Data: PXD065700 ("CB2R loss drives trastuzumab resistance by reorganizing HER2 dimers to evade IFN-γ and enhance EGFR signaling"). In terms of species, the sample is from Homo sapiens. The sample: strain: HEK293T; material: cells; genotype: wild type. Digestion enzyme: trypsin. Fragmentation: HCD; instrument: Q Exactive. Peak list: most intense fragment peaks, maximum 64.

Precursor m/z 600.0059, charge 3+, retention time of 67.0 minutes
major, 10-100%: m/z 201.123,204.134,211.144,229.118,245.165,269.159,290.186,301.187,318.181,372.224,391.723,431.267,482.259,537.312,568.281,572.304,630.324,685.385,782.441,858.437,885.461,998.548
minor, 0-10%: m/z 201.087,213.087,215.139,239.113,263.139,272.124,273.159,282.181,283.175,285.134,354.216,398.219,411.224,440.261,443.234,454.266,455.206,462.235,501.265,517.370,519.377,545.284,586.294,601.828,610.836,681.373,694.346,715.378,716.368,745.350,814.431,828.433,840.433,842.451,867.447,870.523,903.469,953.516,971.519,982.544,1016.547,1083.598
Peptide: (cam)-LFLFHTSLPIAEAPGK
How sure: 0.75
Precursor neutral mass: 1796.996 Da
Peaks accounted for: AE internal (201.087) | SL internal (201.123) | y2 (204.134) | LP internal (211.144) | HT internal (239.113) | AEA internal (272.124) | PIA internal (282.181) | y3-H2O (283.175) | FH internal (285.134) | a2 (290.186) | y3 (301.187) | b2 (318.181) | y4 (372.224) | y8 2+ (391.723) | LFH internal (398.219) | PIAE internal (411.224) | b3 (431.267) | b7-H2O 2+ (443.234) | PIAEA internal (482.259) | y5 (501.265) | FLFH internal (545.284) | y6 (572.304) | y12-H2O 2+ (601.828) | y12 2+ (610.836) | y7 (685.385) | y8 (782.441) | b7-H2O (885.461) | b7 (903.469) | y10 (982.544) | b8-H2O (998.548) | b8 (1016.547) | y11 (1083.598)